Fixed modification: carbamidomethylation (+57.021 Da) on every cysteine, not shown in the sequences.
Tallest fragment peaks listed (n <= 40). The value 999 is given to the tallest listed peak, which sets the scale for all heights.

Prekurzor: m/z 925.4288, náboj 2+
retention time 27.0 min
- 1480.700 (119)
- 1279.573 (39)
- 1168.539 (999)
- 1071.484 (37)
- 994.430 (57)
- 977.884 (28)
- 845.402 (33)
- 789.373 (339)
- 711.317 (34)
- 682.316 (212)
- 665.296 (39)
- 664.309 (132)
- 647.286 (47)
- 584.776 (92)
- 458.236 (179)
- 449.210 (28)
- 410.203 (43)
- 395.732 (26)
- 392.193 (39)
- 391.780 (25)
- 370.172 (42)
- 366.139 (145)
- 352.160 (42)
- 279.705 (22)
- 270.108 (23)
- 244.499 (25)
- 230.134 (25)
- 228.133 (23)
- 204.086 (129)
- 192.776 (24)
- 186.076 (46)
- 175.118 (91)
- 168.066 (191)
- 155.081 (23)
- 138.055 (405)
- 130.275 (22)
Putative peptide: TGGGPPSQPPEMQQPADR (prob. 90%)
Elemental formula: C76H120N24O28S
Error: +0.3 ppm
Backbone bonds with an ion: 7 of 17
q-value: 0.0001
From protein: Micronemal protein 1 (MIC1, O00834)
Taxon: Toxoplasma gondii
Neutral mass: 1848.843 Da
Residues the ladder does not order: T1-G4, P6-Q8, P10-E11, M12-Q14, P15-D17
Fragment ions:
GP internal: 155.081
y1: 175.118
b5-H2O: 352.160
b5: 370.172
PPSQ internal: 410.203
b6-H2O: 449.210
y4: 458.236
y10²⁺: 584.776
b8-H2O: 664.309
b8-NH3: 665.296
b8: 682.316
PPEMQQ internal: 711.317
y14²⁺: 789.373
y7: 845.402
y9: 1071.484
y10: 1168.539
y11-NH3: 1279.573
y13: 1480.700

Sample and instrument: The sample analysed here came from Toxoplasma gondii GT1. RON4 immunoprecipitate run into SDS-PAGE gel, in-gel trypsin digestion, nanoLC (Easy nLC 1000, C18) on Q Exactive Plus Orbitrap. The protease used was trypsin. The mass spectrometer used for acquisition was Q Exactive Plus.